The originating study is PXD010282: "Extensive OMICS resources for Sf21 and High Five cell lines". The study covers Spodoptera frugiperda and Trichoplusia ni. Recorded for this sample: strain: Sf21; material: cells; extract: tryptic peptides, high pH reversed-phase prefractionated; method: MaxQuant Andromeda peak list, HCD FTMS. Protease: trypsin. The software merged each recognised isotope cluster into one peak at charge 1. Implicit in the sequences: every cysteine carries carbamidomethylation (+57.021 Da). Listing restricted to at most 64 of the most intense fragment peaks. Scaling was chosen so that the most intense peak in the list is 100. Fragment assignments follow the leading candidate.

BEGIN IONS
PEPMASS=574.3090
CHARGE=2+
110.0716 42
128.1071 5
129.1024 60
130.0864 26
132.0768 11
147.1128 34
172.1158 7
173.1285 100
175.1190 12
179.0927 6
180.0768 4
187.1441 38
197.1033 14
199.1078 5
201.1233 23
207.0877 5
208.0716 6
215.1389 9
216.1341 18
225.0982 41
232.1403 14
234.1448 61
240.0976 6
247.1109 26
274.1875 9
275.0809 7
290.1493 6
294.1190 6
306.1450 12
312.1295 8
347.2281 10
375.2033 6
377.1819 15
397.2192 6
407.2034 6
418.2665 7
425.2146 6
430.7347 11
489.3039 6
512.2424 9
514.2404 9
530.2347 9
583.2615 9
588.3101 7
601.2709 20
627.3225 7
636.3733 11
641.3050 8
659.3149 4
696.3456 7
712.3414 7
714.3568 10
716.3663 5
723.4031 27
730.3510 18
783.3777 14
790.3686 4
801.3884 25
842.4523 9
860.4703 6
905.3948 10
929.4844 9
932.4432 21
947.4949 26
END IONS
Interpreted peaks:
147.1128	y1 +K
234.1448	y2 +S
347.2281	y3 +I
418.2665	y4 +A
489.3039	y5 +A
636.3733	y6 +F
723.4031	y7 +S
860.4703	y8 +H
430.7347	y8++
947.4949	y9 +S
201.1233	b2 +SI
425.2146	b4 +SH
512.2424	b5 +S
659.3149	b6 +F
730.3510	b7 +A
801.3884	b8 +A
129.1024	y1-H2O
130.0864	y1-NH3
216.1341	y2-H2O
842.4523	y8-H2O
929.4844	y9-H2O
407.2034	b4-H2O
641.3050	b6-H2O
712.3414	b7-H2O
783.3777	b8-H2O
173.1285	a2
397.2192	a4
197.1033	internal SH-CO
207.0877	internal SH-H2O
225.0982	internal SH
290.1493	internal FAA
294.1190	internal SHS-H2O
306.1450	internal SFA
312.1295	internal SHS
377.1819	internal SFAA
110.0716	H immonium
Possible sequences:
1. SISHSFAAISK: almost certain
Modified residues: none | Theoretical neutral mass: 1146.6033 Da | Precursor mass error: +0.1 ppm | Bonds covered: 9 of 10 | Stretches of unproven order: S1-I2